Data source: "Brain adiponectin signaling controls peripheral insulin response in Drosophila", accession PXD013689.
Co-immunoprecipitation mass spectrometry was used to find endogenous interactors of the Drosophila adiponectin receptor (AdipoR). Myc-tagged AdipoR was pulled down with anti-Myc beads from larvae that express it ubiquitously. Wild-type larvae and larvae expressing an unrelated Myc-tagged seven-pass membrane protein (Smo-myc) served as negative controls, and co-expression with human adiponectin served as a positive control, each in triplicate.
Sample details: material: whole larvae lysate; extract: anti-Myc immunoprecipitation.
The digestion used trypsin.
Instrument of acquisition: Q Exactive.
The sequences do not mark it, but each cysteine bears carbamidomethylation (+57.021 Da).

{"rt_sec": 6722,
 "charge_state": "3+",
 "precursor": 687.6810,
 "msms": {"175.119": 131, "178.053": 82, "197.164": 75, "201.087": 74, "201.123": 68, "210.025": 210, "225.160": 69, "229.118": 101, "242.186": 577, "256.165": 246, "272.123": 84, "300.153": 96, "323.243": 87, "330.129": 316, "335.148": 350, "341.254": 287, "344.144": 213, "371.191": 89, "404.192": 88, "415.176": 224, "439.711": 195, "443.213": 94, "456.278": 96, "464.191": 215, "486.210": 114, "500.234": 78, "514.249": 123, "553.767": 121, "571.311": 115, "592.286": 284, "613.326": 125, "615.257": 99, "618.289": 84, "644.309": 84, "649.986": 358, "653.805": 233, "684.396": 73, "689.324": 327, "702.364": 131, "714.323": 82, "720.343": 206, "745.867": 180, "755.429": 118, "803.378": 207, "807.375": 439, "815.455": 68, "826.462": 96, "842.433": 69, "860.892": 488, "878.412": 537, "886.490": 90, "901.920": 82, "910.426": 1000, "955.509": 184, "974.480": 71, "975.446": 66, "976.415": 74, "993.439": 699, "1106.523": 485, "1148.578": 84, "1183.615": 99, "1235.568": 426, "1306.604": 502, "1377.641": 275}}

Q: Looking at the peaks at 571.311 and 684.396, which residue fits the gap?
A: It works out to 113.085, which fits leucine or isoleucine (L/I) (residue mass 113.084).

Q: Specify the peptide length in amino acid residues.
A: Residue count: 18.

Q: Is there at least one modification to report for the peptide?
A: Modifications to report: none.

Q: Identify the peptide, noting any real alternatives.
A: LKVDDLAAELDASQKECR
P(correct): 99%
Also possible: none

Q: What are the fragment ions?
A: 175.119 is y1, 201.087 is internal AE, 201.123 is internal DL-CO, 225.160 is b2-NH3, 229.118 is internal DL, 242.186 is b2, 256.165 is internal LAA, 272.123 is internal AAE, 300.153 is internal DLA, 323.243 is b3-H2O, 330.129 is internal VDD, 335.148 is y2, 341.254 is b3, 344.144 is internal DDL, 371.191 is internal DLAA, 404.192 is y6(2+), 439.711 is y7(2+), 443.213 is internal VDDL, 456.278 is b4, 464.191 is y3, 553.767 is y9(2+), 571.311 is b5, 592.286 is y4, 618.289 is y10(2+), 649.986 is y17(3+), 653.805 is y11(2+), 684.396 is b6, 689.324 is y12(2+), 720.343 is y5, 745.867 is y13(2+), 755.429 is b7, 803.378 is y14(2+), 807.375 is y6, 826.462 is b8, 860.892 is y15(2+), 878.412 is y7, 901.920 is y16-NH3(2+), 910.426 is y16(2+), 955.509 is b9, 974.480 is y17(2+), 976.415 is y8-NH3, 993.439 is y8, 1106.523 is y9, 1183.615 is b11, 1235.568 is y10, 1306.604 is y11, 1377.641 is y12